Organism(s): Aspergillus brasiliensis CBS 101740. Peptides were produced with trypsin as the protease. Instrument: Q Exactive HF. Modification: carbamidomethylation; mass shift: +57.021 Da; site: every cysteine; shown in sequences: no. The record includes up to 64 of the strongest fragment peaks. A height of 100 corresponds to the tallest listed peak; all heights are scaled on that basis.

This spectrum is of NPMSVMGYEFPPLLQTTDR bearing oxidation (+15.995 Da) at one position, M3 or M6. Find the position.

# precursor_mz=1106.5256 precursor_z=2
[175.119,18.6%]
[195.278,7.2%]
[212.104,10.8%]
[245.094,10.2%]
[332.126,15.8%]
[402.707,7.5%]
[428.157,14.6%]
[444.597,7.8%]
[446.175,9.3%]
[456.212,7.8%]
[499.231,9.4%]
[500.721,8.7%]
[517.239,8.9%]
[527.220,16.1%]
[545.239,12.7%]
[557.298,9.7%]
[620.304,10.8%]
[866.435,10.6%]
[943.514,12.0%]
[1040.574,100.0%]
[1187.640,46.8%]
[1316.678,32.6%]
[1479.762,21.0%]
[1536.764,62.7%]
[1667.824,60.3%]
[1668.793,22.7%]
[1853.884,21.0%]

So it is M3: NPM(+15.99)SVMGYEFPPLLQTTDR. b5 at 545.239, y14 at 1667.824 and y16 at 1853.884 can be explained by M3 but not by M6.

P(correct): 0.99
Annotation:
175.119: y1
620.304: y5
943.514: y8
1040.574: y9
1187.640: y10
1316.678: y11
1479.762: y12
1536.764: y13
1667.824: y14
1853.884: y16
212.104: b2
446.175: b4
545.239: b5
428.157: b4-H2O
527.220: b5-H2O
245.094: internal-PM(+15.99)
332.126: internal-PM(+15.99)S